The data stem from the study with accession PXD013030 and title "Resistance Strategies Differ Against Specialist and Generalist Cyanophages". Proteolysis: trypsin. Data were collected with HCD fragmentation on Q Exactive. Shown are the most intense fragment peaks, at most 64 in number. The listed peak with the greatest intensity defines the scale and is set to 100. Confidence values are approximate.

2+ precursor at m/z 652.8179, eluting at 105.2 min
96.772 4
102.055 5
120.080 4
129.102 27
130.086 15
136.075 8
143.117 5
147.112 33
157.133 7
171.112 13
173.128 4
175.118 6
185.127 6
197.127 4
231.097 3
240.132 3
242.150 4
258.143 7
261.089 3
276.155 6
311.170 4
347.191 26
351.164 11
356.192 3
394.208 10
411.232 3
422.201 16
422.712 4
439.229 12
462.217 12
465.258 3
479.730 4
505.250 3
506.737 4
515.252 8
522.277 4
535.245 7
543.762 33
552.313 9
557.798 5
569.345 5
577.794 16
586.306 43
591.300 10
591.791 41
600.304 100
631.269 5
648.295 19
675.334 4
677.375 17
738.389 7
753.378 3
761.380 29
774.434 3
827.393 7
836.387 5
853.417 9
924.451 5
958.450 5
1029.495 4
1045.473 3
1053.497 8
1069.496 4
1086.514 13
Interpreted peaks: y1 at 147.112 | y2 at 276.155 | y3 at 347.191 | y4 at 462.217 | y5 at 648.295 | y6 at 761.380 | b2 at 171.112 | b3 at 242.150 | b4 at 356.192 | b8 at 958.450 | y1-H2O at 129.102 | y1-NH3 at 130.086 | y2-H2O at 258.143 | y5-NH3 at 631.269 | y8-H2O at 1045.473 | a2 at 143.117 | imm(E) at 102.055
Leading candidate: IGANM[Carbamidomethyl]IWDAEK
Confidence: fairly confident, 90%
Explained intensity: 31%; Cleavages seen: 9 of 10; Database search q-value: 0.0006; Neutral mass: 1303.621 Da; Residues the ladder does not order: I1-G2